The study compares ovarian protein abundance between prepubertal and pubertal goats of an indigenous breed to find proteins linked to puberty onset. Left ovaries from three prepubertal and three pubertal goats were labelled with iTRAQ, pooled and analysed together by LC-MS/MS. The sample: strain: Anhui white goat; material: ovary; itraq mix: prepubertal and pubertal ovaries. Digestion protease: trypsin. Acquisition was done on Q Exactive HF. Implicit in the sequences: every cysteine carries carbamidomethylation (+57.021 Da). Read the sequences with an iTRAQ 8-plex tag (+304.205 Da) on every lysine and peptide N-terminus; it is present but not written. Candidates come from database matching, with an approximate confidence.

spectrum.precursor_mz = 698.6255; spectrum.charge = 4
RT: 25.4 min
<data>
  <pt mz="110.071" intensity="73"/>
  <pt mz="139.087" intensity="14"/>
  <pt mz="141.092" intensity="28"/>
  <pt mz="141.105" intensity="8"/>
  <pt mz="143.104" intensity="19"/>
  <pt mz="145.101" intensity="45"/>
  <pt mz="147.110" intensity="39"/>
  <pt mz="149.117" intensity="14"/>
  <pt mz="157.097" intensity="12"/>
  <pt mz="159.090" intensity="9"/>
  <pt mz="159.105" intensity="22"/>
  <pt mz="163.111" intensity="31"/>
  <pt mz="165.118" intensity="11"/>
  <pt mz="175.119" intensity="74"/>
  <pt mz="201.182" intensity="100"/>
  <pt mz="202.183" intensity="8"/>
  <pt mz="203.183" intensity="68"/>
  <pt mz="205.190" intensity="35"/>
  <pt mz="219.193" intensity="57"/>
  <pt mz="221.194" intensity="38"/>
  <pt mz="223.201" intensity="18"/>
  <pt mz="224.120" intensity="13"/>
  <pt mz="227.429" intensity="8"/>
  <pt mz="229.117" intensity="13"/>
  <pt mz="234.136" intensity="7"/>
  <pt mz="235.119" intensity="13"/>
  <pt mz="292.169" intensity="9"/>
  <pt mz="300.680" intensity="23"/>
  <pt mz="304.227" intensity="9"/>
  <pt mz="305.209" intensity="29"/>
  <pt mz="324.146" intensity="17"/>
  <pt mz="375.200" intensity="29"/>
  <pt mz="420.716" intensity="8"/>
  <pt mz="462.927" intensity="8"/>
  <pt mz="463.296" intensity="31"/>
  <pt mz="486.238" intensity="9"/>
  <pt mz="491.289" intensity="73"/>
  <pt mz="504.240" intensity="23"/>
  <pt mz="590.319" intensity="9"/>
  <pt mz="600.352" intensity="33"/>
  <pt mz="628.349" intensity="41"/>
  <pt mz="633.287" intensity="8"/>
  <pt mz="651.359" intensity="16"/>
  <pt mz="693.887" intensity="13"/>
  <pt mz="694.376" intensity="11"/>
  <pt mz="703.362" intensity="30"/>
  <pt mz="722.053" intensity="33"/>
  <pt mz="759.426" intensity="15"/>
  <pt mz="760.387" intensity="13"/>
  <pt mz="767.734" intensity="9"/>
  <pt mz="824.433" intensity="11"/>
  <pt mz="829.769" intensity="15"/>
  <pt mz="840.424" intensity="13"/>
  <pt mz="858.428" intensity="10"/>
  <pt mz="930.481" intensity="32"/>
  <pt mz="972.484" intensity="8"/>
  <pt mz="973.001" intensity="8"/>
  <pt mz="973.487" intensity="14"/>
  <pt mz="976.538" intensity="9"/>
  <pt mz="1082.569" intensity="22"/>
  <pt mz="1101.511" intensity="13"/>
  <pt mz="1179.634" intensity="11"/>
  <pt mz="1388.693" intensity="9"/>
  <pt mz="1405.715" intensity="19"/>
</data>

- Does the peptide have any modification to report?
  No reportable modification.

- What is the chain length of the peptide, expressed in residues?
  It contains 15 residues.

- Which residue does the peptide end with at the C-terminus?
  Arginine (R).

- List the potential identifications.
  WHPDKNPENKEEAER
Confidence: very strong

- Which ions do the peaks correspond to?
  110.071 -> imm. H, 159.090 -> imm. W, 175.119 -> y1, 235.119 -> int HP, 305.209 -> intact tag, 375.200 -> y3, 420.716 -> b4++, 462.927 -> b6+++, 463.296 -> a1, 486.238 -> y4-H2O, 491.289 -> b1, 504.240 -> y4, 590.319 -> y7++, 600.352 -> a2, 628.349 -> b2, 633.287 -> y5, 651.359 -> y11+++, 693.887 -> b6++, 694.376 -> prec-NH3++++, 703.362 -> y9++, 722.053 -> y13+++, 759.426 -> int PDKN, 760.387 -> y10++, 767.734 -> y14+++, 840.424 -> b4, 976.538 -> y11++, 1082.569 -> y13++, 1179.634 -> y7, 1388.693 -> y9-NH3, 1405.715 -> y9

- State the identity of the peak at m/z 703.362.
  m/z 703.362 corresponds to y9++, i.e. the last 9 residues (PENKEEAER), charge 2+.

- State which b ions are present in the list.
  b1, b2, b4 and b6.

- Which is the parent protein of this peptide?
  DnaJ heat shock protein family (Hsp40) member B6 (DNAJB6, A0A8C2PBL6), residues 30 to 44; number of other genes with the same peptide: 2.